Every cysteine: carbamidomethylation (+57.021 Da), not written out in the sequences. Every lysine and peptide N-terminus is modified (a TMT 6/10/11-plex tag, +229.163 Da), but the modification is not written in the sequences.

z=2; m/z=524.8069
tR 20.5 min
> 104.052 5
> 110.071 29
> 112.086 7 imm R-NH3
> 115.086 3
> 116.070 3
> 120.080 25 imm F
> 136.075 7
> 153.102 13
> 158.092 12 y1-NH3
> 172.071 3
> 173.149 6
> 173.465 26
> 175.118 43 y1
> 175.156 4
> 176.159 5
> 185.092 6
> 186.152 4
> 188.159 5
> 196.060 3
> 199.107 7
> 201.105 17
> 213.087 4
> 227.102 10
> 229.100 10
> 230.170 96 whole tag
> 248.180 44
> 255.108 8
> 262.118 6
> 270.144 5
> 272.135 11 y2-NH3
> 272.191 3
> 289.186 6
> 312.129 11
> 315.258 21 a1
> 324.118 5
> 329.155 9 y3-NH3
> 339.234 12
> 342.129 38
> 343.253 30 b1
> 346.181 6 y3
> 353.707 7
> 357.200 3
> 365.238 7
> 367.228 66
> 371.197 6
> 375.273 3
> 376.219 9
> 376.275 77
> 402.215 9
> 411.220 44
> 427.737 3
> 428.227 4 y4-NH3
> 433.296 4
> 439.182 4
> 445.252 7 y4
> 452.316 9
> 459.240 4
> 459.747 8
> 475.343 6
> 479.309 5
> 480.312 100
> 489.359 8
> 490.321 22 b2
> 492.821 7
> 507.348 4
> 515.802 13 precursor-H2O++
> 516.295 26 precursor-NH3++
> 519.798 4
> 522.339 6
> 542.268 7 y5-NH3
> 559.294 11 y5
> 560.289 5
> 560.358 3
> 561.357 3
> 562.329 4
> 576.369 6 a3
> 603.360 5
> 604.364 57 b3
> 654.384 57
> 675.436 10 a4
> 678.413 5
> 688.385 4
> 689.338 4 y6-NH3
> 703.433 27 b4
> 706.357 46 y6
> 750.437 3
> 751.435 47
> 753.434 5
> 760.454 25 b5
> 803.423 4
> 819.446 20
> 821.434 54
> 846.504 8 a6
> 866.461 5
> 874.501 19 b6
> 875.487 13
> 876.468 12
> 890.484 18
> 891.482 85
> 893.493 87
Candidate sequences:
#1 IFNVGNR	0.99
Mods: only the fixed ones
Share of listed intensity explained: 32%
Bonds covered: 6 of 6
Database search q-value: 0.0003
Protein: 6-phosphofructo-2-kinase 1-like protein (CTHT_0008350, G0S011)
Taxon: Chaetomium thermophilum
Likely co-fragmented peptide: HLPEDPMFK (3+), giving y1 376.275, b2 480.312, y3 654.384, y4 751.435, b5 821.434, y5 866.461

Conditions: Biological source: Thermochaetoides thermophila. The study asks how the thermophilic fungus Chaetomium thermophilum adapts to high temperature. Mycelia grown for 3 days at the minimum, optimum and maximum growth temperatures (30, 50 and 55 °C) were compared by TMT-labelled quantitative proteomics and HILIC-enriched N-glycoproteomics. Conditions of this sample: strain: CGMCC 3.17990; material: mycelium; medium: CCM medium; time: 3 days growth; temperature: 30, 50 and 55 °C mixed in one TMT set; fraction: 17. The digesting enzyme was trypsin. Spectra were recorded on Q Exactive Plus using HCD fragmentation.